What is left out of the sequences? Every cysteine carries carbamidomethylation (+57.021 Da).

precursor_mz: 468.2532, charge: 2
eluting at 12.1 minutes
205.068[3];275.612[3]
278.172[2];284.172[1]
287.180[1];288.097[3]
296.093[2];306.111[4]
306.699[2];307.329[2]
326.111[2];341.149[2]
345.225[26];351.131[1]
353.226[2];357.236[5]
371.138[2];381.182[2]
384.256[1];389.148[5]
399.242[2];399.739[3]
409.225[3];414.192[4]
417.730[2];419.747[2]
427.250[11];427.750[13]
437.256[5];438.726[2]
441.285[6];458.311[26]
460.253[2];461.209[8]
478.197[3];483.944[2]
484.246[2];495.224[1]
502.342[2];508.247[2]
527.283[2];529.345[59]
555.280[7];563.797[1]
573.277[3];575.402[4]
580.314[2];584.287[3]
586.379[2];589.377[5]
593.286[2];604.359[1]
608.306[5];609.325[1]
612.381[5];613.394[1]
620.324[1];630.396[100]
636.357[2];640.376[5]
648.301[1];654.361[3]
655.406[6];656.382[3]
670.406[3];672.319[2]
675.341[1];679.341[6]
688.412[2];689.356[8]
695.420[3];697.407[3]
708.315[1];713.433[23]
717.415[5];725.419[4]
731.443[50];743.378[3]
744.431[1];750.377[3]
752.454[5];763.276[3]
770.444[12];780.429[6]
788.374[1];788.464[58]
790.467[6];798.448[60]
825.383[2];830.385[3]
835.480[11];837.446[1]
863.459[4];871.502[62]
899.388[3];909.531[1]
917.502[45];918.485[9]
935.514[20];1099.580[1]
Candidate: M(ox)GTTAIGIR, 99%
Mods: oxidation on M1
Precursor mass error: +1.3 ppm
Share of listed intensity explained: 48%
Protein match: Proteasome subunit alpha type (AM587_10011840, W2G0V2)
Residues: 33-41
Precursor neutral mass: 934.492 Da
Order taken from the database: I8-R9
Assignments:
| m/z | ion |
|---|---|
| 630.396 | y(6) |
| 529.345 | y(5) |
| 788.464 | y(8) |
| 731.443 | y(7) |
| 345.225 | y(3) |
| 458.311 | y(4) |
| 713.433 | y(7)-18 |
| 770.444 | y(8)-18 |
| 441.285 | y(4)-17 |
| 389.148 | b(4)-18 |
| 612.381 | y(6)-18 |
| 306.111 | b(3) |
| 573.277 | b(6)-18 |
| 478.197 | b(5) |
| 743.378 | b(8)-18 |
| 288.097 | b(3)-18 |
| 205.068 | b(2) |
| 527.283 | b(6)-64 |
| 306.699 | y(6)-18^2+ |
| 648.301 | b(7) |

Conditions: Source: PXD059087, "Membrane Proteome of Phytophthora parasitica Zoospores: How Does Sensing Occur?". The sample was sourced from Phytophthora nicotianae. Experimental condition: material: zoospore flagella membrane fraction; time: zoospore stage; medium: V8 liquid medium, then 2% water agar for 7 days, zoospores released in water; extract: membrane-enriched (Mem-PER), SDS-PAGE gel band in-gel tryptic digest. The sample was digested using trypsin. What were the spectra measured on? timsTOF Pro.